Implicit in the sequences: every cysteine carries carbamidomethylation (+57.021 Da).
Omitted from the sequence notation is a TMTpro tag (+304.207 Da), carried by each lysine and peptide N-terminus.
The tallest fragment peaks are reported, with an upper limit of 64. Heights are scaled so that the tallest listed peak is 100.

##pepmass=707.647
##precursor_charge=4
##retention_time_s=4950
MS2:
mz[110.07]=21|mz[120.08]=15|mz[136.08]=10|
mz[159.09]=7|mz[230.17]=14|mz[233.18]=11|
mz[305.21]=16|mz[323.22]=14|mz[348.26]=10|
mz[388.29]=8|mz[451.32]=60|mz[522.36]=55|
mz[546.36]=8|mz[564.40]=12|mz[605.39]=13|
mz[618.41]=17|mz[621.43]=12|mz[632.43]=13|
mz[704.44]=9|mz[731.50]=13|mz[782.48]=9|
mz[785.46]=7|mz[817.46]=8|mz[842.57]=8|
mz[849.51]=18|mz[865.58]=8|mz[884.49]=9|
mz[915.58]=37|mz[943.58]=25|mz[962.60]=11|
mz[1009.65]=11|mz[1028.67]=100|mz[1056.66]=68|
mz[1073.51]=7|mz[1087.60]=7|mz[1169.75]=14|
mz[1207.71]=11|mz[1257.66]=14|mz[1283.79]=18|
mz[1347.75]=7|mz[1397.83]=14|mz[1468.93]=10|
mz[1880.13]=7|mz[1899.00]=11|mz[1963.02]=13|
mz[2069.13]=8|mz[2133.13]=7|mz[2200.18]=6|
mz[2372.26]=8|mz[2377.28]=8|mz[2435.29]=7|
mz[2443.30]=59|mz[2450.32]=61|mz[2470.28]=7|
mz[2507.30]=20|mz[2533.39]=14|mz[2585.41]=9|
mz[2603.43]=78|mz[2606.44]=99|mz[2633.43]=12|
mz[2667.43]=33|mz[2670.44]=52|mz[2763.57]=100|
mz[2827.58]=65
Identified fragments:
- cleaved tag, 305.21
- a(1)+, 348.26
- y(1)+, 451.32
- y(2)+, 564.40
- y(4)+, 782.48
- b(3)+, 865.58
- y(14)-CH4SO+, 1899.00
- y(14)+, 1963.02
- b(14)-CH4SO+, 2069.13
- b(14)+, 2133.13
- b(15)-CH4SO+, 2200.18
- b(16)+, 2377.28
- y(16)-NH3+, 2435.29
- parent+, 2827.58
Sequence: AGKPVICATQM(ox)LESMIK + a sodium ion in place of a proton (+21.982 Da) (site open) (long shot)
Observed mass: 2826.559 Da

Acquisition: The analysed material came from Rattus norvegicus. Recorded for this sample: material: hippocampus; time: aged (70 weeks old at start); tmt mix: ethanol gavage and water gavage rats; fraction: 22. The protease here was trypsin. The data come from Q Exactive HF.